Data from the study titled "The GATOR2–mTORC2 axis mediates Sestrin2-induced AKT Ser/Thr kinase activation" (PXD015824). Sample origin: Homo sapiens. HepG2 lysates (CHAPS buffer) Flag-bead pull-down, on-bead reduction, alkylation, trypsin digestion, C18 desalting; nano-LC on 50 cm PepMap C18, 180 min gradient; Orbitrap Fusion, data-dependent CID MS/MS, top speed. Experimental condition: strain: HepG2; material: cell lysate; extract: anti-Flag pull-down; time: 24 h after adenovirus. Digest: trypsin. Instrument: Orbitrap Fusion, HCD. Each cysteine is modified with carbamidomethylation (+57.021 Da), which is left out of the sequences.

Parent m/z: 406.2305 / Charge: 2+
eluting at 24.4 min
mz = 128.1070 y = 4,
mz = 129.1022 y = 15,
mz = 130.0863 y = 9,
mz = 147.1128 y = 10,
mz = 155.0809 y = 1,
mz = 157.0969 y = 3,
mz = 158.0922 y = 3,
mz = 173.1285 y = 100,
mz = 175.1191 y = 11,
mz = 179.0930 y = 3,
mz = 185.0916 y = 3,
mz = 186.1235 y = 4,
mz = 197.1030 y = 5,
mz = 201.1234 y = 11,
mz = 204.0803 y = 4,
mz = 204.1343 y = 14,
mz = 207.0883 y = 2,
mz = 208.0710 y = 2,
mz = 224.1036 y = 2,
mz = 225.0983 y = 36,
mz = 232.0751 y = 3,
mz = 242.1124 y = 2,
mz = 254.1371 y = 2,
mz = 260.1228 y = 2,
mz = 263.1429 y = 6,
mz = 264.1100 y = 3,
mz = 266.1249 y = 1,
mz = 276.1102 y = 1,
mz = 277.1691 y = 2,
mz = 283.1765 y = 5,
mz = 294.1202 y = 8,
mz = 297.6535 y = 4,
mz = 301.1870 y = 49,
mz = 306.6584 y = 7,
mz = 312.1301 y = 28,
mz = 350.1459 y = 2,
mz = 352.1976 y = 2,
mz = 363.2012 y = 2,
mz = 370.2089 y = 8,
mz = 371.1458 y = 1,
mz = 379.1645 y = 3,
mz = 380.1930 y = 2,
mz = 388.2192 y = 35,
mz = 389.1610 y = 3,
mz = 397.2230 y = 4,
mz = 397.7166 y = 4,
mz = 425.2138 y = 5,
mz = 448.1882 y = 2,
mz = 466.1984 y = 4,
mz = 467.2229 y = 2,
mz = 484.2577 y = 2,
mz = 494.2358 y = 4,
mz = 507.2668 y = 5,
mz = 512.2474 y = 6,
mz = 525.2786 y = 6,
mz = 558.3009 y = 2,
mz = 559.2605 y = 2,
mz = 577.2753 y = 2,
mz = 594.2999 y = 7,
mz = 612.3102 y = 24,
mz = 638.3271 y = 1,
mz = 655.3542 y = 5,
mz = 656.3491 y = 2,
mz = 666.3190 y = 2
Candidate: RPGPQTR (prob. 0.45)
Neutral mass: 810.446 Da
Peak identities: 175.1191 y_1 +R | 558.3009 y_5 | 655.3542 y_6 +P | 158.0922 y_1-NH3 | 484.2577 y_4-NH3 | 638.3271 y_6-NH3 | 397.2230 parent-H2O^2 | 397.7166 parent-NH3^2